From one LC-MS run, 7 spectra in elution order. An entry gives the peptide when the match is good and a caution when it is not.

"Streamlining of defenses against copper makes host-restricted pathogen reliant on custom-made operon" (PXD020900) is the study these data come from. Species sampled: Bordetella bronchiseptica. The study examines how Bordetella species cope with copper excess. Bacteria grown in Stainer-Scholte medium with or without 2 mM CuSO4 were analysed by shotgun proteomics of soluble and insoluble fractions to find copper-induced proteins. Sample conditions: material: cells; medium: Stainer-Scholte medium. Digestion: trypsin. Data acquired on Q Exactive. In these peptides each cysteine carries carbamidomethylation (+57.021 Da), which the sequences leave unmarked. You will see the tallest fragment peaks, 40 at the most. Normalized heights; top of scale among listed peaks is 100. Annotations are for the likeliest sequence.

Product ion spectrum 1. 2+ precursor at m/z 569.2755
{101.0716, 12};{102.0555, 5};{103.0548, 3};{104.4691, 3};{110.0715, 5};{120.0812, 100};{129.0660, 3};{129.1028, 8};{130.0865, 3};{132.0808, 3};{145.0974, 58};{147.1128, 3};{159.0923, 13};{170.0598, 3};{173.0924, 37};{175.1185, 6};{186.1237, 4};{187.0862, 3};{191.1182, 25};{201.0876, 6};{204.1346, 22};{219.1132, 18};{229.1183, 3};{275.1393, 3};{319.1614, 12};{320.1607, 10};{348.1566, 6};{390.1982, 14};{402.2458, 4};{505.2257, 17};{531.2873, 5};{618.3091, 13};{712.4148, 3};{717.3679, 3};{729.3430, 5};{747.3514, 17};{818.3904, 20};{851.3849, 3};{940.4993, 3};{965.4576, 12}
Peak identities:
y1: 147.1128
y2: 204.1346
y3: 319.1614
y4: 390.1982
y5: 505.2257
y6: 618.3091
y7: 747.3514
y8: 818.3904
y9: 965.4576
b2: 173.0924
b3: 320.1607
y1-H2O: 129.1028
y1-NH3: 130.0865
y2-H2O: 186.1237
y7-H2O: 729.3430
a2: 145.0974
int AF-CO: 191.1182
int AE: 201.0876
int AF: 219.1132
int LD: 229.1183
int FAE: 348.1566
imm. E: 102.0555
imm. F: 120.0812
Matches:
  TAFAELDADGK | very high, 99%
Modifications: none | Precursor error: +1.3 ppm | Bond coverage: 9 of 10

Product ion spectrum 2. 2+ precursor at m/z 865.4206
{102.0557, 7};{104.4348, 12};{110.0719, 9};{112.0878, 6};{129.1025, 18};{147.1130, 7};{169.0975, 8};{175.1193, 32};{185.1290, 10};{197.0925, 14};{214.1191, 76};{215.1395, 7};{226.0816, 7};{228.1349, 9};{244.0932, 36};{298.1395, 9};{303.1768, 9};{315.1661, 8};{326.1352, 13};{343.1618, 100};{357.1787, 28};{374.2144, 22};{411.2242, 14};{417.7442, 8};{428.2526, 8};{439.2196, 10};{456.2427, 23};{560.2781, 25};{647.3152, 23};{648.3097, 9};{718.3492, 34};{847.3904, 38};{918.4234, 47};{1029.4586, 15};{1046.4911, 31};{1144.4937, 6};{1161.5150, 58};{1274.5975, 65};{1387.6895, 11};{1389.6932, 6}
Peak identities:
y1: 175.1193
y2: 303.1768
y3: 374.2144
y5: 560.2781
y6: 647.3152
y7: 718.3492
y8: 847.3904
y9: 918.4234
y10: 1046.4911
y11: 1161.5150
y12: 1274.5975
y13: 1387.6895
b2: 214.1191
b3: 343.1618
b4: 456.2427
y10-NH3: 1029.4586
y11-NH3: 1144.4937
b2-NH3: 197.0925
b3-NH3: 326.1352
b4-NH3: 439.2196
a3: 315.1661
a4: 428.2526
int NE-H2O: 226.0816
int NE: 244.0932
int NEI: 357.1787
imm. E: 102.0557
imm. R-NH3: 112.0878
Matches:
  VNEILDQAEASGEAQR | very high, 99%
Modifications: none | Precursor error: -0.7 ppm | Bond coverage: 13 of 15

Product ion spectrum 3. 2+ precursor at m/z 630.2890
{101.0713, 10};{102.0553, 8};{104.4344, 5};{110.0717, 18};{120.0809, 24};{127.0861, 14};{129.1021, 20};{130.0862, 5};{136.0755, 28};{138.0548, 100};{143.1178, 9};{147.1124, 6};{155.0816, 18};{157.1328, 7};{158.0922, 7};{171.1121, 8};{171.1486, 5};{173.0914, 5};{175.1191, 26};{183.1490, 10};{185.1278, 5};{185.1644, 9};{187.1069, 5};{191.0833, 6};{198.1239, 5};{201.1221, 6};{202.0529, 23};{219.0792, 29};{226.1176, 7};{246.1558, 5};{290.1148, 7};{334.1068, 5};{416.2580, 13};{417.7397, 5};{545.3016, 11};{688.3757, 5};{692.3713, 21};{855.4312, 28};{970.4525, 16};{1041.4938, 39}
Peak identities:
y1: 175.1191
y2: 246.1558
y4: 416.2580
y5: 545.3016
y6: 692.3713
y7: 855.4312
y8: 970.4525
y9: 1041.4938
b2: 219.0792
b3: 290.1148
y1-NH3: 158.0922
b2-CH4SO: 155.0816
b3-CH4SO: 226.1176
a2: 191.0833
int AV-CO: 143.1178
int AV: 171.1121
int M[+15.9949]AD: 334.1068
imm. E: 102.0553
imm. F: 120.0809
imm. Y: 136.0755
Matches:
  AM[+15.9949]ADYFEAVAR | very high, 99%
Modifications: oxidation on M2 | Precursor error: -1.4 ppm | Bond coverage: 8 of 10

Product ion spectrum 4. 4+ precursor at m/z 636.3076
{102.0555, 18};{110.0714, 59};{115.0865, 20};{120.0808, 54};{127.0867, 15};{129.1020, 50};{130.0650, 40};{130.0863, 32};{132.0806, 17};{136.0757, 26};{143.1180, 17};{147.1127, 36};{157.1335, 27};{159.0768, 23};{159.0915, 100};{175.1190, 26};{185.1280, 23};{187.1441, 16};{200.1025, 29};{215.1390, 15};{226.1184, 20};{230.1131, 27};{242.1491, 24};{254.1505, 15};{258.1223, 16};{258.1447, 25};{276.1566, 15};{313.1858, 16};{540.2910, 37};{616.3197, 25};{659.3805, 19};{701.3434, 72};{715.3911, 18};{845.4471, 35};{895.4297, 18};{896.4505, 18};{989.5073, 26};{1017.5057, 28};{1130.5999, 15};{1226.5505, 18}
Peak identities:
y1: 147.1127
y2: 276.1566
y6: 701.3434
y8: 895.4297
y11: 1226.5505
b2: 159.0768
b6: 616.3197
b7: 715.3911
b11: 1017.5057
b12: 1130.5999
y1-H2O: 129.1020
y1-NH3: 130.0863
y2-H2O: 258.1447
int AL-CO: 157.1335
int AL: 185.1280
int QA: 200.1025
int PQ: 226.1184
int WA: 258.1223
imm. E: 102.0555
imm. H: 110.0714
imm. F: 120.0808
imm. W: 159.0915
Matches:
  TGGRPFVSGSALWAMEGHPQAEEK | high, 90%
Modifications: none | Precursor error: -2.3 ppm | Bond coverage: 10 of 23

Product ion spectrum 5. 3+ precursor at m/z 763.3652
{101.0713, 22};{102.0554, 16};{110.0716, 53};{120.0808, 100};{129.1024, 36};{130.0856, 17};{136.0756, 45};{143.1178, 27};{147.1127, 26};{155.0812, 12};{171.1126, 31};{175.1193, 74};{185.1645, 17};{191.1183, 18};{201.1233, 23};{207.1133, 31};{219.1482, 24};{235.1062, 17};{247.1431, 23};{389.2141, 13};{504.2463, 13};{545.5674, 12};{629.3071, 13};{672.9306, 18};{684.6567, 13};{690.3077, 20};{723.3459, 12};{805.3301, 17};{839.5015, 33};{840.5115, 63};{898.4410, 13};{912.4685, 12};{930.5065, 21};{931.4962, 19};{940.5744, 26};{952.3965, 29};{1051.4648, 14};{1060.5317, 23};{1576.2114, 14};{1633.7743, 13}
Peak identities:
y1: 175.1193
y3: 389.2141
y4: 504.2463
y6: 690.3077
y7: 805.3301
y8: 952.3965
y9: 1051.4648
b2: 201.1233
b6-H2O: 629.3071
imm. E: 102.0554
imm. H: 110.0716
imm. F: 120.0808
Matches:
  VTM[+15.9949]ELGGHSPVLVFDDADVDR | high, 90%
Modifications: oxidation on M3 | Precursor error: -2.3 ppm | Bond coverage: 8 of 20

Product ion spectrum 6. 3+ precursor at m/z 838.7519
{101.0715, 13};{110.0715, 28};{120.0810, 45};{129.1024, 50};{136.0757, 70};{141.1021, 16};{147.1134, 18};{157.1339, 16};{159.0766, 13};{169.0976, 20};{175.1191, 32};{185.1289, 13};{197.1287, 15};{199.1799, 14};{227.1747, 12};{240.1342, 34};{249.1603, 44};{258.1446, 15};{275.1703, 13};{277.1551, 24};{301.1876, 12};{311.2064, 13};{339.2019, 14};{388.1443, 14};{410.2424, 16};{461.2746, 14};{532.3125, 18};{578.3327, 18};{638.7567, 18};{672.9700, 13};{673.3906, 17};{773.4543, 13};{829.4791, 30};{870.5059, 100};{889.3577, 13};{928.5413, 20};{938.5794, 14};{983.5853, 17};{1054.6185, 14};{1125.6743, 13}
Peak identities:
y1: 147.1134
y2: 275.1703
y4: 461.2746
y5: 532.3125
y8: 773.4543
y9: 870.5059
y10: 983.5853
y11: 1054.6185
y12: 1125.6743
b9: 889.3577
b14 2+: 638.7567
y1-H2O: 129.1024
y2-NH3: 258.1446
int PAA: 240.1342
int PAAV: 339.2019
int PAAVA: 410.2424
imm. Q: 101.0715
Matches:
  GGGRPDM[+15.9949]AMGGGTDLAALPAAVASVQK | low, 50%
  GGGRPDMAM[+15.9949]GGGTDLAALPAAVASVQK | low, 40%

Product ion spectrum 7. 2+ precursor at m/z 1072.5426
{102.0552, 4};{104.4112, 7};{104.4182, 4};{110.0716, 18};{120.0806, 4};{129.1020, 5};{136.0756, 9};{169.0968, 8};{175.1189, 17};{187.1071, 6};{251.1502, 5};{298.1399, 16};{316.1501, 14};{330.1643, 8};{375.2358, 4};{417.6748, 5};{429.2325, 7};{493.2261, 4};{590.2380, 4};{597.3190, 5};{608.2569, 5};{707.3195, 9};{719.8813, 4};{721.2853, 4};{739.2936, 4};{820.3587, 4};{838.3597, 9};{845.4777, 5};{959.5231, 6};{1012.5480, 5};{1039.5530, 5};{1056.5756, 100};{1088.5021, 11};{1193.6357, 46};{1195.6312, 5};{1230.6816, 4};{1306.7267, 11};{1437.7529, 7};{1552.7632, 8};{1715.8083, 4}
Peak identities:
y1: 175.1189
y3: 375.2358
y8: 845.4777
y9: 959.5231
y10: 1056.5756
y11: 1193.6357
y11 2+: 597.3190
y12: 1306.7267
y13: 1437.7529
y14: 1552.7632
b2: 187.1071
b3: 316.1501
b4: 429.2325
b6: 707.3195
b7: 838.3597
b9: 1088.5021
y10-NH3: 1039.5530
b2-H2O: 169.0968
b3-H2O: 298.1399
b7-H2O: 820.3587
int IH: 251.1502
int SEL: 330.1643
int SELY: 493.2261
imm. E: 102.0552
imm. H: 110.0716
imm. Y: 136.0756
Matches:
  VSELYDMIHPNANATLTVR | very high, 99%
Modifications: none | Precursor error: -1.2 ppm | Bond coverage: 12 of 18